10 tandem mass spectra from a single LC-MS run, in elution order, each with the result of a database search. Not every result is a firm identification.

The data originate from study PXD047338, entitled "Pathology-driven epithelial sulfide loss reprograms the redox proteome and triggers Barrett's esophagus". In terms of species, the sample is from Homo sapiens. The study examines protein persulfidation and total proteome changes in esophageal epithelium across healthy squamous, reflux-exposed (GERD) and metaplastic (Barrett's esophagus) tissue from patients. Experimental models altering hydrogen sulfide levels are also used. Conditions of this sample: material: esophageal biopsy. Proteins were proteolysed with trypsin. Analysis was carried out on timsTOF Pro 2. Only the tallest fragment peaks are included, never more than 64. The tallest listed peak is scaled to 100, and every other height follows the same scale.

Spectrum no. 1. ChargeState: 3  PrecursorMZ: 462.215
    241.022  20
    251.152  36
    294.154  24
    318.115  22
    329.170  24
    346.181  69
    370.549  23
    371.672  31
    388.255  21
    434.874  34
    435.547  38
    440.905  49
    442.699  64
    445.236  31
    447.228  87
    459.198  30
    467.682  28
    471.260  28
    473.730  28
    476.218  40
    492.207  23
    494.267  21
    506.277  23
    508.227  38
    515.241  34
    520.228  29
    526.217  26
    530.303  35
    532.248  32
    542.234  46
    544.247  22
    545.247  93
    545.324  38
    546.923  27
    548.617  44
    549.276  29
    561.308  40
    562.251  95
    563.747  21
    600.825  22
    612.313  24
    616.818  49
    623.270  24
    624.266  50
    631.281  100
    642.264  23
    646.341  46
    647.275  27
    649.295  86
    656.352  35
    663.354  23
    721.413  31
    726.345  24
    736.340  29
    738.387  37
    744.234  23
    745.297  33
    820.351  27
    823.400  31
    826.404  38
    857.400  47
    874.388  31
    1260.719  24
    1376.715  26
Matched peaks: 631.281 y6-H2O, 562.251 y5, 447.228 y4, 649.295 y6, 346.181 y3, 476.218 b4, 459.198 b4-NH3, 736.340 b6, 520.228 b9^2+, 623.270 b5, 544.247 y5-H2O
Candidate: (-18.01)-ELNHM(+15.99)LSDTGNR
Match confidence: 55%

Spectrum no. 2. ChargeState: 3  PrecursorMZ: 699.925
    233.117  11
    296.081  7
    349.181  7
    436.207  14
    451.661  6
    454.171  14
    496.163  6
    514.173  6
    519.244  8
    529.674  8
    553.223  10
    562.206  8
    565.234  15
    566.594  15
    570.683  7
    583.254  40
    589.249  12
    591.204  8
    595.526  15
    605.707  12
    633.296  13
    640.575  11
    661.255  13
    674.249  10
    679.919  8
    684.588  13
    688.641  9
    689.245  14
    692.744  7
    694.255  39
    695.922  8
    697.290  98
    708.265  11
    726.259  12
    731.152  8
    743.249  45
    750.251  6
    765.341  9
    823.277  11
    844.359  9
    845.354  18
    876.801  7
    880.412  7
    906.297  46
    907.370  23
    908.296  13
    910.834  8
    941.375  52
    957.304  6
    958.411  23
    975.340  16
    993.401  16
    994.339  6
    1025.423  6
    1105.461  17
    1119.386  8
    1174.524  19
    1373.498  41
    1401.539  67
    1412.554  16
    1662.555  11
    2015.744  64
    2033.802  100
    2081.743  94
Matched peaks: 697.290 y6, 941.375 y8-NH3, 583.254 y5, 694.255 precursor-NH3^3+, 958.411 y8, 565.234 y5-H2O, 436.207 y4, 633.296 y6-CH4SO, 1662.555 b15, 823.277 b15-NH3^2+, 844.359 y7, 570.683 b11^2+, 692.744 b13-NH3^2+, 349.181 y3
Candidate: GGHMDDGGYSM(+31.99)NFNM(+15.99)SSSR
Match confidence: 40%

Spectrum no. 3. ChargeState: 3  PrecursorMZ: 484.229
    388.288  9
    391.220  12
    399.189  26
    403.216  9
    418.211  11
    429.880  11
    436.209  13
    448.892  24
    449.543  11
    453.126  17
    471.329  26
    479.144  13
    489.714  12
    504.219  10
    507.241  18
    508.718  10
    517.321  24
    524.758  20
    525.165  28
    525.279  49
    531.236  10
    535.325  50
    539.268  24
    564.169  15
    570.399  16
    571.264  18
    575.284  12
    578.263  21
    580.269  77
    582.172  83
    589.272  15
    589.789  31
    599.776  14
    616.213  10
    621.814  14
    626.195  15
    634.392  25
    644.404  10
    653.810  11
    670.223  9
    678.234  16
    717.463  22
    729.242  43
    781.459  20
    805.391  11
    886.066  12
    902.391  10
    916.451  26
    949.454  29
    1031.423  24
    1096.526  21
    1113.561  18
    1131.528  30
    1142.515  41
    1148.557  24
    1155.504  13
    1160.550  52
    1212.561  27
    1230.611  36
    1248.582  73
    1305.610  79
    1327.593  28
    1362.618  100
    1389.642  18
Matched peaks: 580.269 y9-H2O^2+, 1248.582 y10, 535.325 y4, 916.451 y7-H2O, 471.329 y4-CH4SO, 634.392 y5, 717.463 y6-CH4SO, 781.459 y6, 524.758 y8^2+, 589.272 y9^2+, 670.223 b6, 388.288 y3
Candidate: TTAENEFVM(+15.99)LKK, carrying an aluminium ion in place of three protons (+23.958 Da) at an undetermined site
Match confidence: 90%

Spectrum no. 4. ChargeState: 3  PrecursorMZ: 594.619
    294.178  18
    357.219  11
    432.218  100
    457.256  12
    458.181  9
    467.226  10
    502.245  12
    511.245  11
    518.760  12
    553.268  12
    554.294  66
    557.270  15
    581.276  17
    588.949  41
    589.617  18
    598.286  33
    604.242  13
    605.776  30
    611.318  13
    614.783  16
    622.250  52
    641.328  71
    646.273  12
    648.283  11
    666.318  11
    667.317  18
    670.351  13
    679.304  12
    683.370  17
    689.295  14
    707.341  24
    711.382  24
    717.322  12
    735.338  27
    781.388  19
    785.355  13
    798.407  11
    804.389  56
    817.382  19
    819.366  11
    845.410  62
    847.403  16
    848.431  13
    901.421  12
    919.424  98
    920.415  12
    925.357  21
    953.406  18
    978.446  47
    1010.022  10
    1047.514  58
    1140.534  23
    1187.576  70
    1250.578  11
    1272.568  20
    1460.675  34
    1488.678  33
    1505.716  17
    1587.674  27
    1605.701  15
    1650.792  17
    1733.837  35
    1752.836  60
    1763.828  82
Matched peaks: 432.218 b7^2+, 919.424 y7, 641.328 y5, 554.294 y4, 845.410 b7-H2O, 1047.514 y8, 804.389 y6, 622.250 b5, 978.446 b8, 588.949 precursor-NH3^3+, 1460.675 a12, 1488.678 b12, 605.776 b10-H2O^2+, 735.338 b6, 707.341 a6, 294.178 y2, 614.783 b10^2+, 604.242 b5-H2O, 717.322 b6-H2O, 901.421 y7-H2O
Candidate: QRPSEIKDYSPYFK and an aluminium ion in place of three protons (+23.958 Da), position not fixed by the fragments
Match confidence: 90%

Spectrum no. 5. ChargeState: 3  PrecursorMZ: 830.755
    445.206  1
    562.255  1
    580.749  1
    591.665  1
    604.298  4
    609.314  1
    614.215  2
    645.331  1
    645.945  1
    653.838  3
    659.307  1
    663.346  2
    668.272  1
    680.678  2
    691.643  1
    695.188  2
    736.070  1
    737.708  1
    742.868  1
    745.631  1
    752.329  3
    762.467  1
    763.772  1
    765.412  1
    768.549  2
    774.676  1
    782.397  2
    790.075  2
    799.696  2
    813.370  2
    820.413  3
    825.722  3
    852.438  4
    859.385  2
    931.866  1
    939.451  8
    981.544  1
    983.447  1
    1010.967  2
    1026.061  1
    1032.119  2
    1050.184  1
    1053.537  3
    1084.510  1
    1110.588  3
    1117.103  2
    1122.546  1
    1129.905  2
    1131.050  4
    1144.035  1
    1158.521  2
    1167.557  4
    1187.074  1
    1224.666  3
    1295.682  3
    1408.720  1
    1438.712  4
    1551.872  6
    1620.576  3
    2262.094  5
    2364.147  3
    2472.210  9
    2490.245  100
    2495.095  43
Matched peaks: 2490.245 precursor, 939.451 y10, 1131.050 y22^2+, 852.438 y9, 1438.712 b13, 1167.557 y12, 604.298 b11-NH3^2+, 653.838 b12-NH3^2+, 1110.588 b10, 1122.546 y22-NH3^2+, 981.544 b9
Candidate: KTPVKEPNSENVDISSGGGVTGW(+3.99)K
Match confidence: 25%

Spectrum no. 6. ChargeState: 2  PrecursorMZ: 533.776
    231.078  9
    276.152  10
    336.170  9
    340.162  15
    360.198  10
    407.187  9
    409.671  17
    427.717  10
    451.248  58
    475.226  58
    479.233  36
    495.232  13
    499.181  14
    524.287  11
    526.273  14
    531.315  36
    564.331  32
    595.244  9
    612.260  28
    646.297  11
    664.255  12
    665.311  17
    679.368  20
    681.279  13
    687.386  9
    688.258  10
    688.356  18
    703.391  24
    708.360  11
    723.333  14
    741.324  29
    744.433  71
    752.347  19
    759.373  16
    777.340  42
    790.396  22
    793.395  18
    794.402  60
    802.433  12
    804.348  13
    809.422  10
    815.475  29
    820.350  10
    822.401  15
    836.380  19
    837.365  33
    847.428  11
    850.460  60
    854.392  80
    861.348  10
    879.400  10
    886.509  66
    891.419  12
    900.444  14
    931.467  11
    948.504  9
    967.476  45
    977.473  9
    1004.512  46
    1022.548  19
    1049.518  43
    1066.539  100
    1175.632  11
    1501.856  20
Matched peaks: 1066.539 precursor, 854.392 y7, 967.476 y8, 837.365 y7-NH3, 612.260 y5, 836.380 y7-H2O, 499.181 y4, 360.198 y3, 595.244 y5-NH3
Candidate: VILEIDNAR with an aluminium ion in place of three protons (+23.958 Da); the site is not settled
Match confidence: 90%

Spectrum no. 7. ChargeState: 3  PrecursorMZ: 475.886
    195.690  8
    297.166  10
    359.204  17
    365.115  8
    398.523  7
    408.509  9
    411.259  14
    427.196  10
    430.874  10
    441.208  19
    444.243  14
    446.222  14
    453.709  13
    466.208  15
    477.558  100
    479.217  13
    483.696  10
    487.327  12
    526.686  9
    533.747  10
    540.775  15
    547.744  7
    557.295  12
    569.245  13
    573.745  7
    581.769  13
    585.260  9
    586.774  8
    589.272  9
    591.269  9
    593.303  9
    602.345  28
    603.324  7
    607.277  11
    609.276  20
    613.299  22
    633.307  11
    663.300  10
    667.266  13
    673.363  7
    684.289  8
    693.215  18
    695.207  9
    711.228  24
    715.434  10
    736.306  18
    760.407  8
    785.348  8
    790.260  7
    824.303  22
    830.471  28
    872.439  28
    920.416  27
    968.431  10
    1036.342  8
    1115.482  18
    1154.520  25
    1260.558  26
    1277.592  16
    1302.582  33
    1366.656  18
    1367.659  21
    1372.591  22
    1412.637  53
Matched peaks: 602.345 y5, 711.228 b6, 824.303 b7, 693.215 b6-H2O, 487.327 y4, 715.434 y6, 1036.342 b9-NH3
Candidate: NNQSQDLDNLIK + an aluminium ion in place of three protons (+23.958 Da) (site open)
Match confidence: 30%

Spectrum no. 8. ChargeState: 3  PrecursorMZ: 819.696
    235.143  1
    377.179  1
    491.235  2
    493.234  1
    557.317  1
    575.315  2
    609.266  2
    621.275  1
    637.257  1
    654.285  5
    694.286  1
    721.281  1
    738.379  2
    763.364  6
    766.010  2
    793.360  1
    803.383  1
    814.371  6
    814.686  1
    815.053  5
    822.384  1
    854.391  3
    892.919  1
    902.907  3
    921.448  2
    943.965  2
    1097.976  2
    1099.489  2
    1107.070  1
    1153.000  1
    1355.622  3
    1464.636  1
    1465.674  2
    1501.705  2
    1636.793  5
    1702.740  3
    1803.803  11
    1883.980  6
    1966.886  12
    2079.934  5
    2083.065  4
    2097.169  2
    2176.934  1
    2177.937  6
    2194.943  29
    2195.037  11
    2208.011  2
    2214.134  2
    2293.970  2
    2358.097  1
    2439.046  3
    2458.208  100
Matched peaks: 2194.943 y19, 1966.886 y17, 1803.803 y16, 2177.937 y19-NH3, 763.364 y6, 654.285 b5, 1702.740 y15, 1097.976 y19^2+, 2293.970 y20, 921.448 y8, 637.257 b5-NH3, 377.179 b3, 2176.934 y19-H2O, 235.143 a2
Candidate: YVNNYTNSFGGEW(+3.99)SAPDTM(+15.99)KR
Match confidence: 35%

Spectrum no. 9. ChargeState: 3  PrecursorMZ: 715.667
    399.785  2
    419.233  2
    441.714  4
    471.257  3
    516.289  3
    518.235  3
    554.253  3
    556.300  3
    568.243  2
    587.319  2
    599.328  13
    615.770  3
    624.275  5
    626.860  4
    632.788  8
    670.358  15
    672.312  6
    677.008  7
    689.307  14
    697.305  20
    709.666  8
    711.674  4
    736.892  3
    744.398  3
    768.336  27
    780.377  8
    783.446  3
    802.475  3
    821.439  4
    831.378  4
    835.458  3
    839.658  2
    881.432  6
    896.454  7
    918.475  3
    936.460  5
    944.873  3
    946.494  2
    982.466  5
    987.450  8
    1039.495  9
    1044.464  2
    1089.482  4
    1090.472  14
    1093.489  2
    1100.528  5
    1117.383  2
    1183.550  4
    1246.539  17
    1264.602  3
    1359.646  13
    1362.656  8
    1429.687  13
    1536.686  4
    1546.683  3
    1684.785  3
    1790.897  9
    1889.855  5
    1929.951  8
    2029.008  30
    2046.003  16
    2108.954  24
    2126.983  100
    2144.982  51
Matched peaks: 2144.982 precursor, 768.336 y7, 697.305 y6, 1246.539 b11-H2O, 670.358 y7-H3PO4, 599.328 y6-H3PO4, 1359.646 b12-H2O, 1039.495 y10, 1790.897 y17-H3PO4, 632.788 b11^2+, 780.377 b15-NH3^2+, 709.666 precursor-H2O^3+, 881.432 y8, 624.275 b11-NH3^2+, 982.466 y9, 1089.482 b9-NH3, 471.257 y10-H3PO4^2+, 1684.785 y15, 783.446 y8-H3PO4
Candidate: QQGFDRNM(+15.99)LGTLAGANS(+79.97)LR
Match confidence: 85%

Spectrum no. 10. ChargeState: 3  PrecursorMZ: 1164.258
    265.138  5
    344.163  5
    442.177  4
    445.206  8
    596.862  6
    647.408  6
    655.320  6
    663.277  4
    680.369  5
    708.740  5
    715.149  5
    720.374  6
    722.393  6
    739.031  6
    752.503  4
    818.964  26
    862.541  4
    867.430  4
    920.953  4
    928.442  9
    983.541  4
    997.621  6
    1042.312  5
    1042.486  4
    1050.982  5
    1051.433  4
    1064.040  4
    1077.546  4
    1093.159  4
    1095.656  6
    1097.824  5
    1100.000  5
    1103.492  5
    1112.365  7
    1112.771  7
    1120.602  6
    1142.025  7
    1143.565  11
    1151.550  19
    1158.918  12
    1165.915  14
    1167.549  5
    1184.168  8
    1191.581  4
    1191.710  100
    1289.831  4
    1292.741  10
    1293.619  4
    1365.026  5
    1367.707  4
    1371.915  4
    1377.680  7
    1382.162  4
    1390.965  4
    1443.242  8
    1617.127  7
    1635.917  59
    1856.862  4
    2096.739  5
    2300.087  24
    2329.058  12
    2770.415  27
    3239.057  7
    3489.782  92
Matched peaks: -
Candidate: no confident match